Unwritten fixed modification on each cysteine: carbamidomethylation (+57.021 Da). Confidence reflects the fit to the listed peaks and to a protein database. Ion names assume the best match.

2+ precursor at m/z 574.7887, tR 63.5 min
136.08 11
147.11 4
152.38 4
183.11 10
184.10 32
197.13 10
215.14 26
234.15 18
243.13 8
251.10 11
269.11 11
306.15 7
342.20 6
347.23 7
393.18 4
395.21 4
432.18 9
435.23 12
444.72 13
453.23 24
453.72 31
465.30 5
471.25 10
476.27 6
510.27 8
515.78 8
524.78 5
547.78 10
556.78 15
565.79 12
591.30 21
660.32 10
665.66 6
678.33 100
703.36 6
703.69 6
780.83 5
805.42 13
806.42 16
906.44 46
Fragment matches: {"y1": 147.11, "a2": 215.14, "y2": 234.15, "b2": 243.13, "int(LK(succ))": 342.20, "y3": 347.23, "y7-H2O++": 444.72, "b3-H2O": 453.23, "y7++": 453.72, "b3": 471.25, "y4": 476.27, "y8++": 510.27, "prec-H2O++": 565.79, "y5": 591.30, "y6-H2O": 660.32, "y6": 678.33, "y7": 906.44}
Top hit: ELK(succ)SDEISK
Chance of being right: 99%
Other candidates: -
Theoretical neutral mass: 1147.5608 Da | Mass error: +1.7 ppm | Matched intensity: 61% | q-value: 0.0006 | Source protein: 2-isopropylmalate synthase (LEU4, P06208) | Protein positions: 456-464 | Neutral mass: 1147.563 Da | Residues the ladder does not order: none

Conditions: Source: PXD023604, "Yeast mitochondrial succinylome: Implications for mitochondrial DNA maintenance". Origin (species): Saccharomyces cerevisiae. Protease for the digest: trypsin. Data were collected with HCD fragmentation on LTQ Orbitrap Elite.